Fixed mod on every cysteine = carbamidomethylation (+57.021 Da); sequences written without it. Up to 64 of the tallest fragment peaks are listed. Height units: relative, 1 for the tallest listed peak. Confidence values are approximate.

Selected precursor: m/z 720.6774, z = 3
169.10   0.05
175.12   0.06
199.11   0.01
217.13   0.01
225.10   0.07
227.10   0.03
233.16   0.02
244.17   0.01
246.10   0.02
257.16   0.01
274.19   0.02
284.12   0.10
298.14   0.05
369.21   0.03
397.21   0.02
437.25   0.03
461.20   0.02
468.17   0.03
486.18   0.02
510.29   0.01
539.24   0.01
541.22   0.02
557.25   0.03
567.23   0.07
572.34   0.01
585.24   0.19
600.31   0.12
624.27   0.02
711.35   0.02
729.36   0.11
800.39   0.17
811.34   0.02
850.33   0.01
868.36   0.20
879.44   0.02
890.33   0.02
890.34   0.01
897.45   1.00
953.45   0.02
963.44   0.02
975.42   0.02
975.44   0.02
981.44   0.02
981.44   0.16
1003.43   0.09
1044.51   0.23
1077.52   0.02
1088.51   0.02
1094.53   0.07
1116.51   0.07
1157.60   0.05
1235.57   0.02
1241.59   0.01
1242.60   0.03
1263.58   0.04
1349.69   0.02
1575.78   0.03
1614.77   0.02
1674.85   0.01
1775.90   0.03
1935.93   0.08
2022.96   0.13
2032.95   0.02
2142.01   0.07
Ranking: not identified
Measured neutral mass: 2159.010 Da

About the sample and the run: The sample under study is from Homo sapiens. Proteins were cut into peptides with trypsin. How were the spectra acquired? On Q Exactive, using HCD.